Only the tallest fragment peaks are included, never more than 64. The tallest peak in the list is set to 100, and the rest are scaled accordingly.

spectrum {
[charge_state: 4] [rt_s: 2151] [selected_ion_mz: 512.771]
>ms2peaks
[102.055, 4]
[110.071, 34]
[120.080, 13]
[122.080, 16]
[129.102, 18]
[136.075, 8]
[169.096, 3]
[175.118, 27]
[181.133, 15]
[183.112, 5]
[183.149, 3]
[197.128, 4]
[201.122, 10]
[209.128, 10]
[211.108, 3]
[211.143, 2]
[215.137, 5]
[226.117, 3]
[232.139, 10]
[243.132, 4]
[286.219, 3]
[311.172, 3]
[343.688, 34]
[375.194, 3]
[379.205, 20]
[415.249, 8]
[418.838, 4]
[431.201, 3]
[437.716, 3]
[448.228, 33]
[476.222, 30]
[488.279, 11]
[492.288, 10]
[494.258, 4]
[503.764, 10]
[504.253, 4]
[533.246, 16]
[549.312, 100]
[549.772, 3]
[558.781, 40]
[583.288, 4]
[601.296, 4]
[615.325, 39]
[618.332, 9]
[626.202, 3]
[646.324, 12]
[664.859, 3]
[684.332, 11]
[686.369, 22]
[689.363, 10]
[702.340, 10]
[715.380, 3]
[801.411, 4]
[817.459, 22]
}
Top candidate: EVDKFTVIELDRDLAER
Est. probability: 0.99
Modified residues: none | Formula: C89H146N24O31 | Intensity explained: 27% | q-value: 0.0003 | Taxon: Vibrio cholerae | Order not fixed by the main ion series: E1-F5, D11-D13, A15-E16
Annotated peaks: 558.781 -> y9^2; 615.325 -> y10^2; 175.118 -> y1; 120.080 -> F immonium; 488.279 -> y4; 201.122 -> a2; 702.340 -> b6-18; 494.258 -> y8^2; 601.296 -> b5-18; 801.411 -> b7-18; 102.055 -> a1; 715.380 -> y12^2; 375.194 -> y3; 437.716 -> y7^2; 664.859 -> y11^2; 549.772 -> y9-18^2; 211.108 -> b2-18

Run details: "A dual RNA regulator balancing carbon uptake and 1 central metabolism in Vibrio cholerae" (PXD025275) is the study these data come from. The biological source of the sample is Vibrio cholerae O1 biovar El Tor str. N16961. Recorded for this sample: material: cell lysate immunoprecipitate; genotype: wild type with empty vector control; treatment: anti-FLAG pull-down; medium: LB; time: mid-log phase. Proteins were digested with trypsin. The instrument was Q Exactive Plus, and the fragmentation method was HCD.